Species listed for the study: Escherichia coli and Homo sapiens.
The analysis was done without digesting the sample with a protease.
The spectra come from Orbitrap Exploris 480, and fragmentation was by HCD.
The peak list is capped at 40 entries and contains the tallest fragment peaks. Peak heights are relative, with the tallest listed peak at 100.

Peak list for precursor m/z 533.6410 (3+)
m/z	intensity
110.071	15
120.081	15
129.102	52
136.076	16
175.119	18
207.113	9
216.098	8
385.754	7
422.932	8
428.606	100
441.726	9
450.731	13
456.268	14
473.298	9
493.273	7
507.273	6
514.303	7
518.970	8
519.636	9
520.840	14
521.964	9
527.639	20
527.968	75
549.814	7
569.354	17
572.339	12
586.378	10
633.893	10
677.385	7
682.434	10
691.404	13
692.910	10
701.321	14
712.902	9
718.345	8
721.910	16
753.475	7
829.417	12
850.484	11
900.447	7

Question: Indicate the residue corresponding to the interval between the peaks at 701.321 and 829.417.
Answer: Here the gap is 128.096, a match for lysine (K) with its residue mass of 128.095.

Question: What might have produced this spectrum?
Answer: [+42.0106]-GTDSRAAKALLARAR
Match confidence: 99%

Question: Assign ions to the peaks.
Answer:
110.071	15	?
120.081	15	?
129.102	52	?
136.076	16	?
175.119	18	y1
207.113	9	?
216.098	8	?
385.754	7	y7++
422.932	8	?
428.606	100	y12+++
441.726	9	b9-H2O++
450.731	13	b9++
456.268	14	y4-NH3
473.298	9	y4
493.273	7	?
507.273	6	b10++
514.303	7	?
518.970	8	?
519.636	9	?
520.840	14	y10++
521.964	9	?
527.639	20	prec-H2O+++
527.968	75	prec-NH3+++
549.814	7	?
569.354	17	y5-NH3
572.339	12	?
586.378	10	y5
633.893	10	y12-NH3++
677.385	7	b13++
682.434	10	y6-NH3
691.404	13	y13-NH3++
692.910	10	?
701.321	14	b7
712.902	9	b14++
718.345	8	?
721.910	16	?
753.475	7	y7-NH3
829.417	12	b8
850.484	11	?
900.447	7	b9